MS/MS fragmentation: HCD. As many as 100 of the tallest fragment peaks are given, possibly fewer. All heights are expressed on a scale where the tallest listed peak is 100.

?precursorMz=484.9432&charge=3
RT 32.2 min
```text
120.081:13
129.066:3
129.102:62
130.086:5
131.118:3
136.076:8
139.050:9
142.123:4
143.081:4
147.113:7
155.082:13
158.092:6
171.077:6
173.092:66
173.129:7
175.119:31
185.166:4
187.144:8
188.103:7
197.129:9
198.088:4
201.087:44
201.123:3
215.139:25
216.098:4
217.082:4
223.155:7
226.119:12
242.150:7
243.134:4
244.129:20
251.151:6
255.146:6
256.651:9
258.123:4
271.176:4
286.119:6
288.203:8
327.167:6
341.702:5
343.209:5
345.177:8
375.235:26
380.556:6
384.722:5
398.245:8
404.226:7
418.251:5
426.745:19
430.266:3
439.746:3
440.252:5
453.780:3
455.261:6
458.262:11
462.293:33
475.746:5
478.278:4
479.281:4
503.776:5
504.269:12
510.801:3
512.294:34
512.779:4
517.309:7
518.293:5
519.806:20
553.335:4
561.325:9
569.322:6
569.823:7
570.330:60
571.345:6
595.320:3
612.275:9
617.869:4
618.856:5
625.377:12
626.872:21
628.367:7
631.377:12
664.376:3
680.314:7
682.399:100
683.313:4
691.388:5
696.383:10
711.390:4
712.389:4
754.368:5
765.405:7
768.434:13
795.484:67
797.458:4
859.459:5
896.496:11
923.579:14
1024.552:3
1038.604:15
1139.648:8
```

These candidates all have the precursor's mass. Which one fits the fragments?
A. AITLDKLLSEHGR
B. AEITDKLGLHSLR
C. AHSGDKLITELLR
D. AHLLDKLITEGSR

Answer B: AEITDKLGLHSLR.

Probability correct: 99%
Ion assignments: 175.119 (y1 +R); 288.203 (y2 +L); 375.235 (y3 +S); 512.294 (y4 +H); 256.651 (y4^2+); 625.377 (y5 +L); 682.399 (y6 +G); 341.702 (y6^2+); 795.484 (y7 +L); 398.245 (y7^2+); 923.579 (y8 +K); 462.293 (y8^2+); 1038.604 (y9 +D); 519.806 (y9^2+); 1139.648 (y10 +T); 570.330 (y10^2+); 380.556 (y10^3+); 626.872 (y11^2+ +I); 418.251 (y11^3+); 691.388 (y12^2+ +E); 201.087 (b2 +AE); 158.092 (y1-NH3); 271.176 (y2-NH3); 453.780 (y8-NH3^2+); 510.801 (y9-H2O^2+); 561.325 (y10-H2O^2+); 617.869 (y11-H2O^2+); 173.092 (a2); 173.129 (SL-CO internal); 187.144 (IT-CO internal); 197.129 (IT-H2O internal); 201.123 (SL internal); 215.139 (IT internal); 217.082 (TD internal); 223.155 (LH-CO internal); 243.134 (EI internal); 244.129 (DK internal); 251.151 (LH internal); 327.167 (TDK-H2O internal); 345.177 (TDK internal); 458.262 (ITDK internal)